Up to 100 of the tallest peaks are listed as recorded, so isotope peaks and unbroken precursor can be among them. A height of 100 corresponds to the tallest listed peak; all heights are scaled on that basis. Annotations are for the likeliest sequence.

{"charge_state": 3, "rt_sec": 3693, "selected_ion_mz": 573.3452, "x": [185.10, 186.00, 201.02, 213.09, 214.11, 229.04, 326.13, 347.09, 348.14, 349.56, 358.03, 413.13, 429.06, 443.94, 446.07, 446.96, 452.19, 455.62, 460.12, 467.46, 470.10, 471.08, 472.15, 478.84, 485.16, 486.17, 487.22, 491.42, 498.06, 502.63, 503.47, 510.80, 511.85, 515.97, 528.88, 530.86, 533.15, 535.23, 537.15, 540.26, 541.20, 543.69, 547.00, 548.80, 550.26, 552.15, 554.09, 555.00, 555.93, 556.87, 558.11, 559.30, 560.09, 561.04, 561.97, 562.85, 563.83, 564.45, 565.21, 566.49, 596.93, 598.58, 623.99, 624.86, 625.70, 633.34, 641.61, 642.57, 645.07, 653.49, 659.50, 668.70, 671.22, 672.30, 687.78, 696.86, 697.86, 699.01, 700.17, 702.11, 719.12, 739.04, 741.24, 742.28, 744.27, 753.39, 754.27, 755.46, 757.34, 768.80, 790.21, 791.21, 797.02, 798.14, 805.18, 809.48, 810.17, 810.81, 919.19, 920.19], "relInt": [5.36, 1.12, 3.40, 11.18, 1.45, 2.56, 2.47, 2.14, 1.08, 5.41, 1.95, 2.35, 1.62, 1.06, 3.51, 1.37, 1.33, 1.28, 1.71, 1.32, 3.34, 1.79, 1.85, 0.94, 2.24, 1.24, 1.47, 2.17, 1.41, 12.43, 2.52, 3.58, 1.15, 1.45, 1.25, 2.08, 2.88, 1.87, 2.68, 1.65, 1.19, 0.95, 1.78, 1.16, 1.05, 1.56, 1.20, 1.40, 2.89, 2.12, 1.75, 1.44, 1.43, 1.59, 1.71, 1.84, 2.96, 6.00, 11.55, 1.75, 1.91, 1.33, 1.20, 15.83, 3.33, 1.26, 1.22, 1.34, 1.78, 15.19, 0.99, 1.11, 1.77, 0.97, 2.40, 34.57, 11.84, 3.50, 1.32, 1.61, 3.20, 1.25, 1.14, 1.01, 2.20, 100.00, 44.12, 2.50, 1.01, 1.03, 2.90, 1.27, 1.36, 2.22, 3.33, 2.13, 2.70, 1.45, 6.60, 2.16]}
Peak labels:
y_11 2+	624.86
y_12 2+	653.49
y_13 2+	696.86
y_14 2+	753.39
y_15 2+	810.17
b_2	213.09
b_3	326.13
b_4	413.13
b_10 2+	510.80
a_2	185.10
y_14 3+ or b_10-NH3 2+	502.63
Ranked matches: {"VLISGPPIKDPEALLR": "99%"}
PTMs: none | Mass error: -0.0 ppm | Explained intensity: 47% | Backbone bonds with an ion: 6 of 15 | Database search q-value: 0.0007 | Observed mass: 1717.014 Da | Specificity: one end was not made by the enzyme | Residues the ladder does not order: P6-D10, P11-R16

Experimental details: Proteolysis: trypsin. How were the ions fragmented? By CID. MS2 resolution: low (0.5 m/z tolerance).